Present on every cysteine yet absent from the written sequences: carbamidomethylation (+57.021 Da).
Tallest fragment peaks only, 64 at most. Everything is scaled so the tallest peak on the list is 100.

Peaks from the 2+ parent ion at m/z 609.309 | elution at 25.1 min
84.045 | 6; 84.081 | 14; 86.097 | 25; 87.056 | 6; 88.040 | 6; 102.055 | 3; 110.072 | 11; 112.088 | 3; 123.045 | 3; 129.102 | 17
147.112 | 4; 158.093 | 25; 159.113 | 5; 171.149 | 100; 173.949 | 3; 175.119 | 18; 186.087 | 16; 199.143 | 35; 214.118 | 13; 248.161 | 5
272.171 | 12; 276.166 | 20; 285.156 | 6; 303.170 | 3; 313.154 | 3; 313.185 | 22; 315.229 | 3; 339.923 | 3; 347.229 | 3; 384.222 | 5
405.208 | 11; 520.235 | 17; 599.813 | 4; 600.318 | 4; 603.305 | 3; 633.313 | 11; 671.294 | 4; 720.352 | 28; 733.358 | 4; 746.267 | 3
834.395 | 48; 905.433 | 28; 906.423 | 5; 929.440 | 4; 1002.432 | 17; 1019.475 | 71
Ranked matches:
* VVNANSLDETR (0.99)
Explained intensity: 79% | Cleavages seen: 9 of 10 | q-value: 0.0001 | Source protein: Sec23/Sec24 trunk domain-containing protein (TGGT1_226510, S7UX19) | Protein's organism: Toxoplasma gondii | Order not shown by the fragments: none
Ions assigned: 84.045 imm E-H2O, 86.097 imm L/I, 87.056 imm N, 88.040 imm D, 102.055 imm E, 112.088 imm R-NH3, 158.093 y1-NH3, 171.149 a2, 175.119 y1, 186.087 int(NA), 199.143 b2, 214.118 int(VN), 276.166 y2, 285.156 int(VNA), 313.185 b3, 384.222 b4, 405.208 y3, 520.235 y4, 633.313 y5, 720.352 y6, 834.395 y7, 905.433 y8, 1019.475 y9

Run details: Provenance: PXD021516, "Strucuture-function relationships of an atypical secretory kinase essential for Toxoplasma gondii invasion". The sample material stems from Toxoplasma gondii GT1. Cleavage enzyme: trypsin. Instrument | Q Exactive Plus.